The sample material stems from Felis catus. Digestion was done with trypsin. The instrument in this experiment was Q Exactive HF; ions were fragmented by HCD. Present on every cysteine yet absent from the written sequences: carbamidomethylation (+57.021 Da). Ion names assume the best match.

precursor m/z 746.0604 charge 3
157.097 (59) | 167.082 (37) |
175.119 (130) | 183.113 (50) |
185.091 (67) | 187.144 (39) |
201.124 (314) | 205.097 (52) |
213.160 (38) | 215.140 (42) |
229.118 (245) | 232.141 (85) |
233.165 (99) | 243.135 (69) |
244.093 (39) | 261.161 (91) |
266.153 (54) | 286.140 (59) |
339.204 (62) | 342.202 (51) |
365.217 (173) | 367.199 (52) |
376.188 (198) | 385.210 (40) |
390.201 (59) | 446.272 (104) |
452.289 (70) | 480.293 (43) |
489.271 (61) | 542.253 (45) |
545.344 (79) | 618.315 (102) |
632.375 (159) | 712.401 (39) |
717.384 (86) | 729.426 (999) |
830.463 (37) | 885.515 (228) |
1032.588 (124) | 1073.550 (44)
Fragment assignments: 175.119 (y1), 446.272 (y4), 545.344 (y5), 632.375 (y6), 729.426 (y7), 365.217 (y7^2+), 885.515 (y9), 1032.588 (y10), 229.118 (b2), 376.188 (b3), 489.271 (b4), 618.315 (b5), 717.384 (b6), 830.463 (b7), 1073.550 (b10), 712.401 (y7-NH3), 201.124 (a2), 157.097 (GV internal), 167.082 (PS-H2O internal), 185.091 (PS internal), 205.097 (FG internal), 213.160 (VL internal), 215.140 (LE-CO internal), 233.165 (LF-CO internal), 243.135 (LE internal), 244.093 (GDA internal), 261.161 (LF internal), 286.140 (LGD internal), 342.202 (LEV internal), 385.210 (VLGD internal), 390.201 (FLE internal)
Proposed sequence: DLFLEVLGDAMFGVPSVTVAR
Certainty: 99%
Modified residues: none; Molecular formula: C102H162N24O30S; Precursor error: -0.7 ppm; Bond coverage: 14 of 20; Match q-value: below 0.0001; Precursor neutral mass: 2235.159 Da; Residues the ladder does not order: D1-L2, G8-A10, G13-V14, T18-A20